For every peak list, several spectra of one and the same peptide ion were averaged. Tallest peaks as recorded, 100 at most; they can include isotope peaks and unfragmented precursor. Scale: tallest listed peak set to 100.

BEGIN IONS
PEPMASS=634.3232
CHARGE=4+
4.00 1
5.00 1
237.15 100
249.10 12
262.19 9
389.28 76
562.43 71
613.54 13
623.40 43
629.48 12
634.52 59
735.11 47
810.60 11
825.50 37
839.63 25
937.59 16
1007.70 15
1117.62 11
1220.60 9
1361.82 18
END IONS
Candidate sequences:
* VHILVFEVEDREMIGGSAYGGQK (prob. 90%)
PTMs: none
Chemical formula: C112H176N30O35S
Theoretical neutral mass: 2533.2635 Da
Matched intensity: 62%
Cleavages seen: 5 of 22
Order not shown by the fragments: V1-H2, I3-V5, F6-E9, D10-S17, A18-Y19, G20-K23
Peak labels: b2 at 237.15 | y4 at 389.28 | b5 at 562.43 | y6 at 623.40 | y14^2+ at 735.11 | a7 at 810.60 | b8 or y10 at 937.59

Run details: Sampled organism(s): Zea mays. Spectra were acquired by HCD fragmentation. Fragment tolerance: 0.5 m/z.